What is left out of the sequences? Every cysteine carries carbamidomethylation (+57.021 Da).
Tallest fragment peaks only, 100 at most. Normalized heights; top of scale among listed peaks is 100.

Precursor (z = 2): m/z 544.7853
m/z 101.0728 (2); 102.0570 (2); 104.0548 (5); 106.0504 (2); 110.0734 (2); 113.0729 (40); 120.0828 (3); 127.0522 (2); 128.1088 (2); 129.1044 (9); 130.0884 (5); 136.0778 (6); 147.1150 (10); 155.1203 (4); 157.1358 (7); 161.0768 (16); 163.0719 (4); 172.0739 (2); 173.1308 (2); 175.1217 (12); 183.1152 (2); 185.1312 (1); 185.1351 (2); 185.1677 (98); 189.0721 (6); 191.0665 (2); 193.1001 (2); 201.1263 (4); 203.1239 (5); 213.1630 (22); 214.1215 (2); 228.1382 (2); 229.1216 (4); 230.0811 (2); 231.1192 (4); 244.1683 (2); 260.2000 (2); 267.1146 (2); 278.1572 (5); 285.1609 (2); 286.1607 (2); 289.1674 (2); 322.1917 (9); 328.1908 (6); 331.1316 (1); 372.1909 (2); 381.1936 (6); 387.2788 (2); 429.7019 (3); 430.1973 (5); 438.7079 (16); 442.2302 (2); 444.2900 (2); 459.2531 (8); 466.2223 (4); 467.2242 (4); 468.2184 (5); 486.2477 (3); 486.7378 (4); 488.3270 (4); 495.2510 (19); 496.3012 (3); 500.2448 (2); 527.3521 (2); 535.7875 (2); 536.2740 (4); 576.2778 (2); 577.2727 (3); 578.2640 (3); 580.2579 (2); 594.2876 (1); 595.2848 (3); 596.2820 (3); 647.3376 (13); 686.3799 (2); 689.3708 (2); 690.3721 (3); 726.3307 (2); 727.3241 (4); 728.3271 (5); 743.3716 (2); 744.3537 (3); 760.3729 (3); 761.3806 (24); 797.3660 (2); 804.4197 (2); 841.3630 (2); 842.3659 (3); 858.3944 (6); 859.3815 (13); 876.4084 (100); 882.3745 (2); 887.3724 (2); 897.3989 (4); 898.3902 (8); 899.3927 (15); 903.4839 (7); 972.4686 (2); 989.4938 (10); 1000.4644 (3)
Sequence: VIDNTSHFR
Confidence: 0.99
Competing matches: none
Mods: none
Formula: C47H73N15O15
Precursor error: +13.8 ppm
Explained intensity: 59%
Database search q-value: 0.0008
Source protein: Aspartate-semialdehyde dehydrogenase (asd, A0A1D2LWF2)
Species: Brochothrix thermosphacta
Precursor neutral mass: 1087.556 Da
Specificity: one end was not made by the enzyme
Residues whose order the peaks leave open: T5-S6
Annotation:
110.0734	imm(H)
120.0828	imm(F)
175.1217	y1
185.1677	a2
201.1263	int. ID-CO
213.1630	b2
229.1216	int. ID
230.0811	int. DN
322.1917	y2
328.1908	b3
331.1316	int. DNT
372.1909	y6-H2O++
381.1936	y6++
429.7019	y7-H2O++
430.1973	y7-NH3++
438.7079	y7++
459.2531	y3
486.2477	y8-H2O++
486.7378	y8-NH3++
495.2510	y8++
536.2740	p-NH3++
647.3376	y5
743.3716	y6-H2O
744.3537	y6-NH3
761.3806	y6
858.3944	y7-H2O
859.3815	y7-NH3
876.4084	y7
972.4686	y8-NH3
989.4938	y8

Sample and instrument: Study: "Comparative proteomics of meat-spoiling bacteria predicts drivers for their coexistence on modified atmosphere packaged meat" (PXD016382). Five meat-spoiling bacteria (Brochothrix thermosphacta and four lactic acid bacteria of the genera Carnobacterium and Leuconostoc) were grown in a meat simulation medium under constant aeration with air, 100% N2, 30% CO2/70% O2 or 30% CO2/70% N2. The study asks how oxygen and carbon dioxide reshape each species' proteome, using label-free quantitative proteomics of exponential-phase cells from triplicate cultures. Experimental condition: material: bacterial cells; medium: meat simulation medium; time: exponential growth phase. Proteolytic enzyme: trypsin. Note that the data were acquired on Q Exactive HF-X with HCD fragmentation.